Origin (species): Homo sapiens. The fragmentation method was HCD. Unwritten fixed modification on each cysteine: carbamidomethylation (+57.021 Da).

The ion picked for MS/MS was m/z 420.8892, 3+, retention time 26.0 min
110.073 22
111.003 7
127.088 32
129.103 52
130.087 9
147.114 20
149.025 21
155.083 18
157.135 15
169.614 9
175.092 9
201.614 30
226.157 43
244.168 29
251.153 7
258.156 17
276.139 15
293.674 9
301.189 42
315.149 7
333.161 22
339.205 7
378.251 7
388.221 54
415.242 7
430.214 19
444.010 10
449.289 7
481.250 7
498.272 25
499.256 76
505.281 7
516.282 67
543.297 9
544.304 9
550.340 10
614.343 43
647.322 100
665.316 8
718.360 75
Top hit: M(+15.99)KGPIAMQSGPK
Conf.: 0.99
Alternative assignments: none close
Molecular formula: C53H93N15O16S2; Share of listed intensity explained: 79%; Backbone bonds with an ion: 10 of 11; Taxon: Homo sapiens; Measured neutral mass: 1259.646 Da; Stretches of unproven order: M1-K2
Peak annotations:
int GP-CO	127.088
y1-H2O+	129.103
y1-NH3+	130.087
y1+	147.114
int GP	155.083
y2-H2O+	226.157
y2+	244.168
b2+	276.139
y3+	301.189
b3-H2O+	315.149
b3+	333.161
int GPIA	339.205
y4+	388.221
b4+	430.214
y5-H2O+	498.272
y5-NH3+	499.256
y5+	516.282
b5+	543.297
b6-CH4SO+	550.340
b6+	614.343
y6+	647.322
y7+	718.360